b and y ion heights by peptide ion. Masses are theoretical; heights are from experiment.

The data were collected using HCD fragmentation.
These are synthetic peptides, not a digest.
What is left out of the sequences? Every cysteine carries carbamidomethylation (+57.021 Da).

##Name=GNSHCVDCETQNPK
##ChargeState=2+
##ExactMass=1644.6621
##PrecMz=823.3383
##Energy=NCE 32
mz, I(rel), assignment
147.113, 17, y1
172.072, 4, b2
244.166, 100, y2
259.104, 3, b3
358.208, 30, y3
396.163, 35, b4
486.267, 11, y4
556.193, 32, b5
587.315, 22, y5
655.262, 24, b6
694.290, 56, y11(2+)
716.357, 4, y6
737.806, 26, y12(2+)
770.289, 29, b7
876.388, 26, y7
930.319, 8, b8
991.415, 49, y8
1059.362, 17, b9
1090.483, 46, y9
1160.410, 11, b10
1250.514, 76, y10
1288.468, 18, b11
1387.573, 6, y11
1402.511, 35, b12

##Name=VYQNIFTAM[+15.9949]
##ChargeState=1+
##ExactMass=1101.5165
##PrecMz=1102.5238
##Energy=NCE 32
mz, I(rel), assignment
166.053, 53, y1
237.090, 65, y2
263.139, 29, b2
338.138, 29, y3
391.198, 66, b3
485.206, 41, y4
505.241, 100, b4
618.325, 79, b5
765.393, 13, b6
937.478, 7, b8

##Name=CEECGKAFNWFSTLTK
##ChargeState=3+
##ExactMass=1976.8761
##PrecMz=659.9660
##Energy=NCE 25
mz, I(rel), assignment
147.113, 6, y1
248.160, 5, y2
290.081, 34, b2
419.123, 7, b3
491.691, 5, b8(2+)
549.324, 23, y5
641.753, 7, b10(2+)
696.393, 44, y6
700.372, 27, y12(2+)
780.387, 39, y13(2+)
844.909, 100, y14(2+)
882.472, 28, y7
909.430, 20, y15(2+)
996.515, 17, y8
1096.419, 6, b9

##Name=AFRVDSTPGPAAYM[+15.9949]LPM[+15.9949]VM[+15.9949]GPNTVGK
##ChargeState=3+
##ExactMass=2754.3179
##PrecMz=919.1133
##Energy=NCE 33
mz, I(rel), assignment
147.113, 19, y1
204.134, 81, y2
219.113, 6, b2
303.203, 22, y3
375.214, 11, b3
404.250, 13, y4
466.235, 13, b9(2+)
474.282, 6, b4
514.762, 31, b10(2+)
550.280, 93, b11(2+)
581.783, 74, y11(2+)
585.799, 78, b12(2+)
589.309, 47, b5
615.346, 21, y6
638.325, 9, y12(2+)
667.330, 35, b13(2+)
672.367, 58, y7
676.341, 21, b6
740.848, 14, b14(2+)
777.389, 98, b7
797.390, 10, b15(2+)
819.403, 33, y8
918.471, 23, y9
931.463, 65, b9
989.975, 5, y19(2+)
1042.486, 4, b19(2+)
1065.507, 7, y10
1099.553, 90, b11
1162.559, 100, y11
1170.590, 73, b12
1275.644, 13, y12
1333.654, 26, b13
1422.679, 6, y13
1480.689, 15, b14
1593.773, 22, b15

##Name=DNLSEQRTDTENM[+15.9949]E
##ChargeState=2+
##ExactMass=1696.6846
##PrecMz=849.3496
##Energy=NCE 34
mz, I(rel), assignment
148.060, 3, y1
230.077, 100, b2
295.096, 28, y2
343.161, 16, b3
409.139, 14, y3
430.193, 4, b4
559.236, 1, b5
639.229, 2, y5
734.815, 2, y12(2+)
843.396, 10, b7
944.443, 6, b8
1011.405, 5, y8
1059.470, 23, b9
1139.463, 5, y9
1160.518, 5, b10
1268.506, 3, y10
1289.560, 14, b11
1355.538, 6, y11
1403.603, 6, b12

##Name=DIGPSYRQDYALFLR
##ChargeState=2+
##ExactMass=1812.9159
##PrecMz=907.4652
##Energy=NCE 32
mz, I(rel), assignment
175.119, 11, y1
229.118, 1, b2
286.140, 1, b3
288.203, 2, y2
383.193, 1, b4
435.271, 3, y3
470.225, 1, b5
548.355, 2, y4
591.325, 1, y9(2+)
598.273, 1, b10(2+)
619.393, 2, y5
633.791, 3, b11(2+)
672.857, 2, y10(2+)
690.333, 1, b12(2+)
763.867, 1, b13(2+)
764.899, 2, y12(2+)
782.456, 23, y6
789.389, 2, b7
793.410, 7, y13(2+)
849.952, 100, y14(2+)
897.483, 3, y7
917.448, 5, b8
1025.542, 6, y8
1032.474, 16, b9
1195.538, 1, b10
1266.575, 5, b11
1379.659, 6, b12
1526.727, 4, b13
1639.812, 4, b14

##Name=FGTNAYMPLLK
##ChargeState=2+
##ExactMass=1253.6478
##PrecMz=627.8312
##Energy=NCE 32
mz, I(rel), assignment
147.113, 17, y1
205.097, 28, b2
260.197, 21, y2
301.191, 1, y5(2+)
306.145, 9, b3
373.281, 4, y3
382.722, 1, y6(2+)
420.188, 3, b4
470.334, 100, y4
475.262, 1, y8(2+)
491.225, 6, b5
525.786, 1, y9(2+)
601.374, 38, y5
654.288, 2, b6
764.438, 55, y6
785.329, 1, b7
835.475, 34, y7
949.518, 21, y8
995.466, 1, b9
1050.565, 6, y9
1107.587, 13, y10

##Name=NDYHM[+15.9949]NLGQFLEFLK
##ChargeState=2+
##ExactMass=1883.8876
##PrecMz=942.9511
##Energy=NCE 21
mz, I(rel), assignment
147.113, 4, y1
260.197, 16, y2
407.265, 22, y3
530.199, 22, b4
536.308, 14, y4
677.235, 22, b5
739.822, 15, b12(2+)
746.884, 42, y12(2+)
791.278, 7, b6
813.356, 18, b13(2+)
828.416, 100, y13(2+)
869.898, 8, b14(2+)
904.362, 23, b7
981.540, 28, y8
1089.442, 7, b9
1208.667, 17, y10
1349.594, 11, b11
1355.703, 21, y11
1478.637, 8, b12
1492.762, 9, y12

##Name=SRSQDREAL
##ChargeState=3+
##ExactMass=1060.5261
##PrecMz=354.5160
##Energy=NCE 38
mz, I(rel), assignment
132.102, 50, y1
244.140, 29, b2
331.172, 11, b3
365.683, 100, b6(2+)
366.188, 45, y6(2+)
430.204, 30, b7(2+)
459.231, 12, b4
574.258, 54, b5

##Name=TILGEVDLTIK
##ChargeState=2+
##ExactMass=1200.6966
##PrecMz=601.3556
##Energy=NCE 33
mz, I(rel), assignment
147.113, 8, y1
215.139, 83, b2
260.197, 8, y2
328.223, 4, b3
361.245, 20, y3
385.245, 1, b4
474.329, 19, y4
494.290, 2, y9(2+)
589.356, 15, y5
613.356, 1, b6
688.424, 19, y6
728.383, 7, b7
817.467, 12, y7
841.467, 2, b8
874.488, 75, y8
987.572, 100, y9
1100.656, 1, y10

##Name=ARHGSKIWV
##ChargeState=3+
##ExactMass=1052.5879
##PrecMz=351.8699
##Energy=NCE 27
mz, I(rel), assignment
118.086, 76, y1
183.106, 52, b3(2+)
211.617, 8, b4(2+)
228.146, 22, b2
255.133, 11, b5(2+)
319.180, 74, b6(2+)
365.204, 18, b3
375.722, 100, b7(2+)
413.732, 5, y7(2+)
422.226, 8, b4
468.762, 39, b8(2+)
509.258, 22, b5
545.345, 7, y4
632.377, 4, y5
637.353, 74, b6
689.398, 7, y6
750.437, 34, b7